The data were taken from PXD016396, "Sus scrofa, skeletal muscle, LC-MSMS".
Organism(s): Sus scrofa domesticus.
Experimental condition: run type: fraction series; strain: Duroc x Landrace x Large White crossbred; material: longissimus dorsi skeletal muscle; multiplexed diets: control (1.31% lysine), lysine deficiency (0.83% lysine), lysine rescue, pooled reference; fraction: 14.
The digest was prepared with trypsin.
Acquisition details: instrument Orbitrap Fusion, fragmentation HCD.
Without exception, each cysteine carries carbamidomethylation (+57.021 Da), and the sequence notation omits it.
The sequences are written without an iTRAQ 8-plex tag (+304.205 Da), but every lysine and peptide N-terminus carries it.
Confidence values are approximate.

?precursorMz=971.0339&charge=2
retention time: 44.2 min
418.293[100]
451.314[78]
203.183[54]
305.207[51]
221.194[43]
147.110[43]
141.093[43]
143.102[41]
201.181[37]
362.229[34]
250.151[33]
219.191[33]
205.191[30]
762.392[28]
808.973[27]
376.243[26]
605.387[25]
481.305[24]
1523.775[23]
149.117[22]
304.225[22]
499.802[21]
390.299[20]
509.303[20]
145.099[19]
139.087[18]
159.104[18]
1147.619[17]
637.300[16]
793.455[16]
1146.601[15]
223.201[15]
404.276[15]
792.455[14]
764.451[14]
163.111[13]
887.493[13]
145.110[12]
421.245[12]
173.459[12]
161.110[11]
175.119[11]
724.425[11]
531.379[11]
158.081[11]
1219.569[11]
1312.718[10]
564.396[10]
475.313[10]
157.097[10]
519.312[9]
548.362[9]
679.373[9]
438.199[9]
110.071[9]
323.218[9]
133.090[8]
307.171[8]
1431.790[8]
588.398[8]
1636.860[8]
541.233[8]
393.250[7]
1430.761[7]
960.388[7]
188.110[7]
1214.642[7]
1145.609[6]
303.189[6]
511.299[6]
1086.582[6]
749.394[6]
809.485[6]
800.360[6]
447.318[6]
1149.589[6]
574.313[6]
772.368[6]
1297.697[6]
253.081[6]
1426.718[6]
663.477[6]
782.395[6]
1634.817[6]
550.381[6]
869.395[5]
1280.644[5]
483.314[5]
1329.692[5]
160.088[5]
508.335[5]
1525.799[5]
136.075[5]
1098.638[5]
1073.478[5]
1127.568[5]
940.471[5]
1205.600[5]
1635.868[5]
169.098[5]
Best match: LPPDQAQYCIK [almost certain]
Modifications: only the fixed ones
Monoisotopic mass: 1940.0651 Da
Intensity explained: 20%
Backbone bonds with an ion: 8 of 10
Species: Sus scrofa
Measured neutral mass: 1940.053 Da
Termini: one end was not made by the enzyme
Residues whose order the peaks leave open: P3-D4, A6-Q7
What each peak is:
418.293: b1+
451.314: y1+
762.392: y10++
1523.775: y10+
390.299: a1+
887.493: y4+
724.425: y3+
564.396: y2+
1214.642: y7+
1086.582: y6+
1426.718: y9+
136.075: Imm-Y